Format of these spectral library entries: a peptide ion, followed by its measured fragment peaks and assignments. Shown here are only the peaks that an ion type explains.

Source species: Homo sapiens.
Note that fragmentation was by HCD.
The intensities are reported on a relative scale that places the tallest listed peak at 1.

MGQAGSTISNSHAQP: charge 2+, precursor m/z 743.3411
{101.0709, 0.810} "Q immonium"
{104.0529, 0.394} "M immonium"
{110.0711, 0.281} "H immonium"
{116.0703, 0.457} "y1"
{189.0688, 0.070} "b2"
{226.1169, 0.078} "y2-H2O"
{227.1006, 0.081} "y2-NH3"
{257.1231, 0.172} "int GQA"
{289.1299, 0.073} "a3"
{317.1259, 1.000} "b3"
{371.1371, 0.050} "b4-NH3"
{388.1646, 0.349} "b4"
{426.1711, 0.055} "int SNSH"
{428.1593, 0.067} "b5-NH3"
{445.1889, 0.053} "b5"
{452.2248, 0.164} "y4"
{539.2512, 0.064} "y5"
{640.3119, 0.060} "y13-H2O++"
{653.2960, 0.056} "y6"
{676.7948, 0.063} "b14-H2O++"
{685.8025, 0.069} "b14++"
{740.3290, 0.278} "y7"
{853.4056, 0.225} "y8"
{954.4510, 0.250} "y9"
{1041.4817, 0.191} "y10"
{1081.4933, 0.075} "y11-NH3"
{1098.5172, 0.480} "y11"
{1169.5553, 0.296} "y12"
ID confidence: 99%

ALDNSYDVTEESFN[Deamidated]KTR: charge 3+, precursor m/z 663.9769
{157.1333, 1.000} "a2"
{175.1191, 0.304} "y1"
{185.1284, 0.365} "b2"
{276.1656, 0.081} "y2"
{299.0985, 0.133} "int DNS-H2O"
{300.1550, 0.102} "b3"
{317.1093, 0.126} "int DNS"
{366.1282, 0.165} "int SYD"
{404.2609, 0.213} "y3"
{480.1714, 0.069} "int DNSY"
{519.2866, 0.102} "y4"
{556.7653, 0.117} "y9++"
{606.3029, 0.148} "y10++"
{666.3596, 0.139} "y5"
{745.3404, 0.238} "y12++"
{753.3895, 0.312} "y6"
{788.8605, 0.175} "y13++"
{845.8847, 0.101} "y14++"
{846.3824, 0.171} "y14++ 13C"
{882.4305, 0.271} "y7"
{894.8827, 0.098} "y15-NH3++"
{903.3904, 0.278} "y15++"
{1011.4712, 0.390} "y8"
{1112.5200, 0.717} "y9"
{1211.5911, 0.210} "y10"
{1326.6195, 0.294} "y11"
{1489.6829, 0.075} "y12"
ID confidence: 90%

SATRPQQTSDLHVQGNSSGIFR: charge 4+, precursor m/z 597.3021
{110.0715, 0.219} "H immonium"
{131.0816, 0.803} "a2"
{159.0769, 0.258} "b2"
{175.1192, 0.094} "y1"
{321.1737, 0.071} "b6++"
{492.2935, 0.146} "y4"
{579.3276, 0.154} "y5"
{601.3104, 0.110} "y11++"
{657.8524, 0.118} "y12++"
{738.0414, 0.514} "b21+++"
{743.3786, 1.000} "y20+++"
{758.8776, 0.107} "y14++"
{809.4085, 0.114} "y15++"
{837.4199, 0.266} "y8"
{948.4587, 0.115} "y9-NH3"
{965.4795, 0.450} "y9"
{1064.5497, 0.271} "y10"
ID confidence: 99%

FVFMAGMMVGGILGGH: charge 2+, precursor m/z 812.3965
{110.0715, 0.097} "H immonium"
{120.0813, 0.458} "F immonium"
{156.0770, 0.335} "y1"
{213.0989, 0.163} "y2"
{219.1494, 0.490} "a2"
{247.1443, 0.559} "b2"
{251.1215, 0.165} "int FM-CO"
{260.1065, 0.028} "int MAG"
{270.1200, 0.452} "y3"
{279.1165, 0.158} "int FM"
{350.1563, 0.134} "int FMA"
{365.1938, 0.020} "y4-H2O"
{378.1855, 0.068} "int VFM"
{383.2043, 0.418} "y4"
{394.2133, 0.522} "b3"
{407.1781, 0.029} "int FMAG"
{496.2888, 0.082} "y5"
{525.2554, 0.029} "b4"
{553.3116, 0.317} "y6"
{568.2954, 0.112} "a5"
{596.2888, 0.116} "b5"
{610.3319, 1.000} "y7"
{625.3203, 0.025} "a6"
{653.3132, 0.065} "b6"
{709.3992, 0.499} "y8"
{756.3573, 0.028} "a7"
{766.3360, 0.024} "b7-H2O"
{784.3550, 0.132} "b7"
{840.4402, 0.566} "y9"
{915.3980, 0.087} "b8"
{971.4881, 0.188} "y10"
{1014.4587, 0.034} "b9"
{1028.5037, 0.908} "y11"
{1099.5417, 0.494} "y12"
{1230.5773, 0.204} "y13"
ID confidence: 99%